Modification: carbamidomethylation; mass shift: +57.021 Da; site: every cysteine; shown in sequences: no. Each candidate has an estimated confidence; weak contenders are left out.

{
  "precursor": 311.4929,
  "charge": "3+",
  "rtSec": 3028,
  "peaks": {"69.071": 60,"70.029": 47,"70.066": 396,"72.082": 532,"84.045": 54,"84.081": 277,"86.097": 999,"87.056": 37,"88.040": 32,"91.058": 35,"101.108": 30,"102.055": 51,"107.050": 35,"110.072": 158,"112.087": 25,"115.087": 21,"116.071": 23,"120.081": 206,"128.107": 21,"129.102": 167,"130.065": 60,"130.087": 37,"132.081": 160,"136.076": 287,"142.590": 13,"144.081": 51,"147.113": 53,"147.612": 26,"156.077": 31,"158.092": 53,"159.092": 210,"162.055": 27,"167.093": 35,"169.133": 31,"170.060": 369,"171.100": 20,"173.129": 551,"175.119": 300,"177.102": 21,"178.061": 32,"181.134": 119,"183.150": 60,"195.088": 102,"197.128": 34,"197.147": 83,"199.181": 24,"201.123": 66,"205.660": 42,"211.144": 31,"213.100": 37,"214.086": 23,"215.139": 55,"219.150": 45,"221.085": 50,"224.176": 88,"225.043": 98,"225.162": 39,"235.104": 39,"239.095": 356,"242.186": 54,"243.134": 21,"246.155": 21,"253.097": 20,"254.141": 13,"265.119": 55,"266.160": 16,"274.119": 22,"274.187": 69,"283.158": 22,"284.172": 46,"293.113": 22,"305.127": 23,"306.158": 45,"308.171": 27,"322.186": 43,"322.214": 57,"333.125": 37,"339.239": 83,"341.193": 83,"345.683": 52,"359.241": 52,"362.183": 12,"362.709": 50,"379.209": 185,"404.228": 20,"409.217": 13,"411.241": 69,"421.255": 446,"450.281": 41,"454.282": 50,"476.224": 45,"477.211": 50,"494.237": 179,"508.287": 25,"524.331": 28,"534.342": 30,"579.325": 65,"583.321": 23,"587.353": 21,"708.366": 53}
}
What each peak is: 147.11 (y1), 284.17 (y2), 142.59 (y2++), 341.19 (y3), 171.10 (y3++), 454.28 (y4), 583.32 (y5), 129.10 (y1-H2O), 130.09 (y1-NH3), 266.16 (y2-H2O), 283.16 (y5-H2O++), 308.17 (int. LGH), 84.05 (E-H2O immonium), 84.08 (K-NH3 immonium), 86.10 (L/I immonium), 101.11 (K immonium), 102.06 (E immonium), 110.07 (H immonium), 136.08 (Y immonium), 159.09 (W immonium)
Possible sequences:
#1 WYELGHK (confidence 0.95)
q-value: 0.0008
Source protein: Aspartyl/asparaginyl beta-hydroxylase (Asph, Q8BSY0)
Taxon: Mus musculus
Order taken from the database: W1-Y2

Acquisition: organism=Mus musculus. Sample conditions: strain: LLCsr; tumor type: lung cancer; extract: membrane-enriched fraction. The peptides come from proteins digested with trypsin. How were the spectra acquired? On Q Exactive, using HCD.